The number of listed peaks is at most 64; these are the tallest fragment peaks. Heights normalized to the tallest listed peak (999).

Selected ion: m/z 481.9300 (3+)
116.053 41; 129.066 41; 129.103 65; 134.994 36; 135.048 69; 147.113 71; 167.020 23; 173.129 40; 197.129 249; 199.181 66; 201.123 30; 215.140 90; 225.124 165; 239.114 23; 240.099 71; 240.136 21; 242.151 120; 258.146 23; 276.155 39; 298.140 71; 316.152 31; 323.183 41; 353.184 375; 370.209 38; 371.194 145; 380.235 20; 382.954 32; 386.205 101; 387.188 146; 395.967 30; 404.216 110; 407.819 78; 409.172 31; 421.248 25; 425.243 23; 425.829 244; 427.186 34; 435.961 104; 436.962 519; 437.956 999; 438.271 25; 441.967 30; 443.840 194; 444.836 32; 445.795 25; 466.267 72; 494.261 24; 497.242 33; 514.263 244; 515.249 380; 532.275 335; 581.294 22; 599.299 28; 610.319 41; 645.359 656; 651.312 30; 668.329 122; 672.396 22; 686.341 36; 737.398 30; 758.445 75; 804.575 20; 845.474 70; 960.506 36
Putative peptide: ELQIDSLLQQEK
Assignment confidence: almost certain, 99%
Elemental formula: C62H106N16O23
Precursor mass error: +4.5 ppm
Explained intensity: 53%
Bond coverage: 9 of 11
From protein: Hyaluronan mediated motility receptor (HMMR, O75330)
Residues: 339-350
Residues the ladder does not order: E1-Q3
Identified fragments: 129.103 (y1-H2O) | 147.113 (y1) | 173.129 (int. SL-CO) | 201.123 (int. SL) | 215.140 (a2) | 225.124 (b2-H2O) | 242.151 (int. LQ) | 258.146 (y2-H2O) | 276.155 (y2) | 298.140 (int. IDS-H2O) | 316.152 (int. IDS) | 323.183 (y5^2) | 353.184 (b3-H2O) | 370.209 (int. LQQ) | 371.194 (b3) | 386.205 (y3-H2O) | 387.188 (y3-NH3) | 404.216 (y3) | 466.267 (b4-H2O) | 514.263 (y4-H2O) | 515.249 (y4-NH3) | 532.275 (y4) | 581.294 (b5-H2O) | 599.299 (b5) | 645.359 (y5) | 668.329 (b6-H2O) | 686.341 (b6) | 758.445 (y6) | 845.474 (y7) | 960.506 (y8)

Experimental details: Source species: Homo sapiens. Proteolytic enzyme: trypsin. The peptide ions were fragmented by HCD.